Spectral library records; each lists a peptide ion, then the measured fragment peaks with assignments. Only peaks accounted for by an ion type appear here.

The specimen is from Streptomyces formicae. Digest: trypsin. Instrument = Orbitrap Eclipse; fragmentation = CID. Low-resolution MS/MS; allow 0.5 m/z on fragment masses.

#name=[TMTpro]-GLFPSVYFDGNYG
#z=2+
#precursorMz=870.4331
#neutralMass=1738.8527
mz,relative abundance,assignment
905.58,999,b6
622.43,898,b3
835.39,702,y7
1118.52,674,y10
1068.62,611,b7
1215.70,485,b8
672.23,262,y6
818.34,204,y7-NH3
475.34,168,b2
1101.48,166,y10-NH3
1330.71,166,b9
1265.51,164,y11
1119.52,116,y10 M+1
1501.73,94,b11
655.28,84,y6-NH3
806.48,82,b5
Match confidence: 99%